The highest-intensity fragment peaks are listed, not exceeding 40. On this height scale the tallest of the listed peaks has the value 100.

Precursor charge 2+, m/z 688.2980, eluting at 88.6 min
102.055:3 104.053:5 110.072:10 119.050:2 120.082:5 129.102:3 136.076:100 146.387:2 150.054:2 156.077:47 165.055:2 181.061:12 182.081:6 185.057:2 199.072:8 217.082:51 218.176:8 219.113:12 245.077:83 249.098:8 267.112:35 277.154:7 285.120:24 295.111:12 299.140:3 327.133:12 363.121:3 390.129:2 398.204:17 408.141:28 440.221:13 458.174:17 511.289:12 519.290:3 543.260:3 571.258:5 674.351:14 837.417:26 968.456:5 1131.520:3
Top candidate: DEYMYYLIEH
ID confidence: 0.99
Competing matches: -
Modified residues: none
Monoisotopic mass: 1374.5802 Da
Explained intensity: 87%
Cleavages seen: 8 of 9
Species: Homo sapiens
Observed mass: 1374.581 Da
Annotated peaks:
102.055 3 imm. E
104.053 5 imm. M
110.072 10 imm. H
119.050 2 unassigned
120.082 5 unassigned
129.102 3 unassigned
136.076 100 imm. Y
146.387 2 unassigned
150.054 2 unassigned
156.077 47 y1
165.055 2 unassigned
181.061 12 unassigned
182.081 6 unassigned
185.057 2 unassigned
199.072 8 unassigned
217.082 51 a2
218.176 8 unassigned
219.113 12 unassigned
245.077 83 b2
249.098 8 unassigned
267.112 35 y2-H2O
277.154 7 internal YL
285.120 24 y2
295.111 12 internal YM
299.140 3 internal YY-CO
327.133 12 internal YY
363.121 3 unassigned
390.129 2 b3-H2O
398.204 17 y3
408.141 28 b3
440.221 13 internal YYL
458.174 17 internal YMY
511.289 12 y4
519.290 3 unassigned
543.260 3 unassigned
571.258 5 internal MYYL
674.351 14 y5
837.417 26 y6
968.456 5 y7
1131.520 3 y8

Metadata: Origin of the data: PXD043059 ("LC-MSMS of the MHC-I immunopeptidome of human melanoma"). The sample was taken from Homo sapiens. Recorded for this sample: extract: MHC class I immunoprecipitated peptides. The experiment did not involve protease digestion of the sample. Measurements were performed with orbitrap as the instrument.